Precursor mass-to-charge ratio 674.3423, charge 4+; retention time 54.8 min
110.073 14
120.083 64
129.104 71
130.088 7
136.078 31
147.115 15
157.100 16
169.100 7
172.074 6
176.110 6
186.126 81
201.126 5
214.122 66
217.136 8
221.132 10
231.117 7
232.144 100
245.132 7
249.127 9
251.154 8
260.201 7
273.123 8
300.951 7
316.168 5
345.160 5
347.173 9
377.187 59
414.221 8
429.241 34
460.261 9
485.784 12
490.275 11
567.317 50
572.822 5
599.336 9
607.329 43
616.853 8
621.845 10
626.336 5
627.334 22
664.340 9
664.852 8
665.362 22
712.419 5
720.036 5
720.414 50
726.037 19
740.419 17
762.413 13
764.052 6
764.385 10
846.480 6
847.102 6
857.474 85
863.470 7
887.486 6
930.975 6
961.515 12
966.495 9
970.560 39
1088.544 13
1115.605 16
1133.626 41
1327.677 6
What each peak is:
ion	m/z
a2	129.104
imm(F)	120.083
y5	665.362
y18³⁺	726.037
b2	157.100
y1	147.115
imm(H)	110.073
y6	762.413
y18²⁺	1088.544
y19³⁺ isotope	764.385
y11²⁺	664.340
y16²⁺	966.495
y7	863.470
y1-NH3	130.088
y2	260.201
y19³⁺	764.052
y11	1327.677
y15²⁺	930.975
int(PFA)	316.168
Proposed sequence: GVFTNPFAFEKEPTEHTPEEFLK (confidence 0.90)
Modified residues: none; Elemental formula: C126H180N28O38; Calculated mass: 2693.3013 Da; Matched intensity: 25%; Cleavages seen: 11 of 22; Protein match: tRNA-dihydrouridine synthase (dusC, A0A1D2KS62); Location: 236-258; Protein's organism: Brochothrix thermosphacta; Precursor neutral mass: 2693.340 Da; Residues the ladder does not order: G1-V2, F3-T4, P6-F7, F9-E12, P13-H16, E19-F21
Probably co-isolated: NVYLHLFLDGR, charge 2, m/z 673.87; its peaks: b2 214.122, y2 232.144, y3 347.173, b3 377.187, y4 460.261, b4 490.275, y5 607.329, b5 627.334, y6 720.414, b6 740.419, y7 857.474, b7 887.486, y8 970.560, b9 1115.605, y9 1133.626

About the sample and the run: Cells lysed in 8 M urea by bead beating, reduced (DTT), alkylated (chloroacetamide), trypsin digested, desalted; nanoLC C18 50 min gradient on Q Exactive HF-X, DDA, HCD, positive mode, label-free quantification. Sample details: material: bacterial cells; medium: meat simulation medium; time: exponential growth phase. The proteins were cleaved with trypsin. The instrument in this experiment was Q Exactive HF-X; ions were fragmented by HCD.